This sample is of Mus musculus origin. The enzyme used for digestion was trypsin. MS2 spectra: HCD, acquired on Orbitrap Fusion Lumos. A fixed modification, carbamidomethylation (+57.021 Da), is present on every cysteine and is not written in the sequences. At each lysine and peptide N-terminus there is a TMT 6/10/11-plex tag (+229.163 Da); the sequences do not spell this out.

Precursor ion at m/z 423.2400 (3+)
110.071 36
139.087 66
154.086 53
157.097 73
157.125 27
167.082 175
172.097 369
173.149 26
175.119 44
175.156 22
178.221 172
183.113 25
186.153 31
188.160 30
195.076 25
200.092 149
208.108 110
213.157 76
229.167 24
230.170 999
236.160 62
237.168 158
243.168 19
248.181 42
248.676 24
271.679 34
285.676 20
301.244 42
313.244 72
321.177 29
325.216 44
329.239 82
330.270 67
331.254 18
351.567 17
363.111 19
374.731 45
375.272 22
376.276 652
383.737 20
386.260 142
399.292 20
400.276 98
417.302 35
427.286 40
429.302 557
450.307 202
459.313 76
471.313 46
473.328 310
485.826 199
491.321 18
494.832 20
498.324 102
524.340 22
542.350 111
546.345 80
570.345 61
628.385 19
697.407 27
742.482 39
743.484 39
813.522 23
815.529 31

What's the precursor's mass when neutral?
It is 1266.698 Da, since (m/z − 1.00728) × 3 gives that value.

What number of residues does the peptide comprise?
Peptide length = 7 residues.

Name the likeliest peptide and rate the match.
#1 VLGES(ph)PK	90%

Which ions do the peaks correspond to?
230.170: tag ion; 237.168: y(2) 2+; 271.679: y(3)-H3PO4 2+; 301.244: a(1); 329.239: b(1); 376.276: y(1); 473.328: y(2); 542.350: y(3)-H3PO4; 628.385: b(4); 697.407: b(5)-H3PO4

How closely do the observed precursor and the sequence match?
Computed m/z 423.2403, giving -0.7 ppm error.